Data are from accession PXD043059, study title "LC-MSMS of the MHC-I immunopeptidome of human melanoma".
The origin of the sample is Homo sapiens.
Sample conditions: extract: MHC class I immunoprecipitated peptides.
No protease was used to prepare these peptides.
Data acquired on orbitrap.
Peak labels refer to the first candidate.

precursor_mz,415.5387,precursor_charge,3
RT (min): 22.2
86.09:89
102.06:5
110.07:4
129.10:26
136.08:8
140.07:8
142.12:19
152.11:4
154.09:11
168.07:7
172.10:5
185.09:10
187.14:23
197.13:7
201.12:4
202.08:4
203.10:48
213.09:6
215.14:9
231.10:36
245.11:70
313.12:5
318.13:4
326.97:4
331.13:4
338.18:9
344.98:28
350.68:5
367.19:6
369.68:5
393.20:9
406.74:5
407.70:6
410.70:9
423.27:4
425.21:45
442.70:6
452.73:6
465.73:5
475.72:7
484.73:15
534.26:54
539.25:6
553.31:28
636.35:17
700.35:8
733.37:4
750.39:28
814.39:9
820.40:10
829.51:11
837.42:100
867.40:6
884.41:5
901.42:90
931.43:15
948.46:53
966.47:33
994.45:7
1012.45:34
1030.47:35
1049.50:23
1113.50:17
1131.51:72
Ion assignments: [(338.18, "y2+"), (425.21, "y3+"), (553.31, "y4+"), (700.35, "y5+"), (350.68, "y5++"), (814.39, "y6+"), (407.70, "y6++"), (901.42, "y7+"), (1030.47, "y8+"), (1131.51, "y9+"), (215.14, "b2+"), (820.40, "b7+"), (410.70, "b7++"), (636.35, "y5-CH4SO+"), (750.39, "y6-CH4SO+"), (837.42, "y7-CH4SO+"), (442.70, "y7-NH3++"), (966.47, "y8-CH4SO+"), (1012.45, "y8-H2O+"), (1113.50, "y9-H2O+"), (197.13, "b2-H2O+"), (187.14, "a2+"), (318.13, "int(TES)"), (102.06, "immonium E"), (136.08, "immonium Y")]
Peptide call: ITESNM[+15.9949]KSRY, confident, 99%
Chemical formula: C51H85N15O19S | Theoretical neutral mass: 1243.5867 Da | Mass error: +6.1 ppm | Matched intensity: 49% | Cleavages seen: 8 of 9 | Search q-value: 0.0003 | Protein match: Wee1-like protein kinase (WEE1, P30291) | Protein positions: 286-295 | Species: Homo sapiens | Observed mass: 1243.594 Da